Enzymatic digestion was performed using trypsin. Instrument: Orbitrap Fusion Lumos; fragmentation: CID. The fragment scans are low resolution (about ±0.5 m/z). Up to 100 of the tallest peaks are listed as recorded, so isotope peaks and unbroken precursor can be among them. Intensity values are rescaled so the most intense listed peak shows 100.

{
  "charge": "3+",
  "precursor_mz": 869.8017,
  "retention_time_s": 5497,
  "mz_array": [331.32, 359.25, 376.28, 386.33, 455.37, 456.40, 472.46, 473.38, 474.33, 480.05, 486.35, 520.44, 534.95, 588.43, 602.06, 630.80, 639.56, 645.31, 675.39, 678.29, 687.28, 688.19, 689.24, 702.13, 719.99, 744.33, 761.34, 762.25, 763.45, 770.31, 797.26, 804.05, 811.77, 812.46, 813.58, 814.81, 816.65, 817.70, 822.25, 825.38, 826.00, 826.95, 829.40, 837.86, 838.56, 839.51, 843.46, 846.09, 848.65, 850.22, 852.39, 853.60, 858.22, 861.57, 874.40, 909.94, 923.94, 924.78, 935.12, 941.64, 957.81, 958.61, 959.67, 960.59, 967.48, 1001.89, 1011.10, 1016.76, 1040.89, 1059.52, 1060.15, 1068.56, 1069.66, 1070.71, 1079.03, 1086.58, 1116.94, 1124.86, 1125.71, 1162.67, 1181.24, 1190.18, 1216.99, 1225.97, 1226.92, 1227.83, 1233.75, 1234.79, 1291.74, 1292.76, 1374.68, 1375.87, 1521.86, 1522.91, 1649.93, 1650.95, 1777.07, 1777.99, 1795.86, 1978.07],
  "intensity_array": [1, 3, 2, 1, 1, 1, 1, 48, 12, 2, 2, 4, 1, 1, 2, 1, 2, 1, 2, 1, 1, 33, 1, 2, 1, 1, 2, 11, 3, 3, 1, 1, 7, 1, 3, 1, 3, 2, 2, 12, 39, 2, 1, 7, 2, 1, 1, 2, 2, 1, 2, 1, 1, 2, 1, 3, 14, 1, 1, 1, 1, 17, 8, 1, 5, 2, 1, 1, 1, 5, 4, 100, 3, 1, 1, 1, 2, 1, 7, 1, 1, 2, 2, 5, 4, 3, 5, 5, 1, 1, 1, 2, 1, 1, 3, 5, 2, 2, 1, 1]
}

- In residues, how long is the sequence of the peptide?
  Length: 17 residues.

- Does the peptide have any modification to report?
  Yes. Modification entry: a TMT 6/10/11-plex tag on the N-terminus, a TMT 6/10/11-plex tag on K3 and a TMT 6/10/11-plex tag on K17.

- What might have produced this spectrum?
  [TMT6plex]-EPK[TMT6plex]PEYGDFQPVSSDPK[TMT6plex]
Confidence: firm, 99%

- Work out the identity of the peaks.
  y2 473.38, y2 13C 474.33, y7^2 480.05, b5^2 520.44, b6^2 602.06, b8^2 688.19, b9^2 761.34, b3 813.58, b10-18^2 816.65, b10^2 825.38, b12^2 923.94, y7 958.61, y7 13C 959.67, y9 1233.75, b9 1521.86, b10 1649.93

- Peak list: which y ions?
  y2, y7 and y9.

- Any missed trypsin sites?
  No missed cleavages.

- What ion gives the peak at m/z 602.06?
  Ion: b6^2. m/z: 602.06. Corresponds to the first 6 residues (EPKPEY), charge 2+.

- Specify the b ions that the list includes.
  b3, b5, b6, b8, b9, b10 and b12.